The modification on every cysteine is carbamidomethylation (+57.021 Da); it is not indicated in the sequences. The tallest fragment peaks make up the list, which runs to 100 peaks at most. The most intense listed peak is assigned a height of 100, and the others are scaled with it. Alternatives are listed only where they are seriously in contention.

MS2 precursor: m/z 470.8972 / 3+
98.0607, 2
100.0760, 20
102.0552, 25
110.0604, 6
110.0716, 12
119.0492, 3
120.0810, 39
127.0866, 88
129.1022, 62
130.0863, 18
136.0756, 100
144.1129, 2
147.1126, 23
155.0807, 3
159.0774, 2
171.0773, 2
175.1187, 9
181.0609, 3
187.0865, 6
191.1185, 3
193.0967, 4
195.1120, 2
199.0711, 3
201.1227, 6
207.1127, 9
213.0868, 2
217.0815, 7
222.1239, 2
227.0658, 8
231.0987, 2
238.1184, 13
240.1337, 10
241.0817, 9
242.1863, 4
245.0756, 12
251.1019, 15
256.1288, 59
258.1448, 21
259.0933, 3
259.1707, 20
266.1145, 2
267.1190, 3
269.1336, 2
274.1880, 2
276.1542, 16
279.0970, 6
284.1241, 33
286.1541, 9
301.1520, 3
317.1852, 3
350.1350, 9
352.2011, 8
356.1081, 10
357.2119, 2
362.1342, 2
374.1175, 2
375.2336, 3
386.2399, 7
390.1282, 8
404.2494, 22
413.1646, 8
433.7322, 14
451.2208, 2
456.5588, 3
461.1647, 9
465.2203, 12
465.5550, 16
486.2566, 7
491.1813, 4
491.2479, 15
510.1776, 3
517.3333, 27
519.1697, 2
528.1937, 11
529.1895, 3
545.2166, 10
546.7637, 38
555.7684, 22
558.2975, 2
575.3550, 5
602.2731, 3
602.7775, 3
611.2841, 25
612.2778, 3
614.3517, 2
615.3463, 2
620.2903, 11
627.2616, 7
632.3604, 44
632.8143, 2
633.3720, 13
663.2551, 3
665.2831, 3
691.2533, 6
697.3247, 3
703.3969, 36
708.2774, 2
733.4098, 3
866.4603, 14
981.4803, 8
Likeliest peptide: (carb)-KEEDYADLKEK
Confidence: very high, 99%
Modifications: carbamylation on the N-terminus | Formula: C60H95N15O24 | Theoretical neutral mass: 1409.6674 Da | Mass error: +1.7 ppm | Protein's organism: Homo sapiens
Explained peaks: y1+ +K at 147.1126; y2+ +E at 276.1542; y3+ +K at 404.2494; y4+ +L at 517.3333; y4++ at 259.1707; y5+ +D at 632.3604; y6+ +A at 703.3969; y6++ at 352.2011; y7+ +Y at 866.4603; y7++ at 433.7322; y8+ +D at 981.4803; y8++ at 491.2479; y9++ +E at 555.7684; y10++ +E at 620.2903; b2+ +(carb)-KE at 301.1520; b4+ +ED at 545.2166; b5+ +Y at 708.2774; y1-H2O+ at 129.1022; y1-NH3+ at 130.0863; y2-H2O+ at 258.1448; y3-H2O+ at 386.2399; y5-H2O+ at 614.3517; y9-H2O++ at 546.7637; y10-H2O++ at 611.2841; b2-NH3+ at 284.1241; b3-NH3+ at 413.1646; b4-NH3+ at 528.1937; b5-NH3+ at 691.2533; a1+ at 144.1129; parent-NH3+++ at 465.2203; internal ED-CO at 217.0815; internal ED-H2O at 227.0658; internal EE-CO at 231.0987; internal EE-H2O at 241.0817; internal LK at 242.1863; internal ED at 245.0756; internal DY-CO at 251.1019; internal EE at 259.0933; internal DY at 279.0970; internal DYA at 350.1350; internal EED-H2O at 356.1081; internal DLK at 357.2119; internal EED at 374.1175; internal DLKE at 486.2566; E immonium at 102.0552; Y immonium at 136.0756; parent-NH3+++ iso1 at 465.5550

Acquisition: Sampled organism(s): Homo sapiens. Sample conditions: strain: LoVo. Digestion enzyme: trypsin. The spectra were recorded with HCD fragmentation.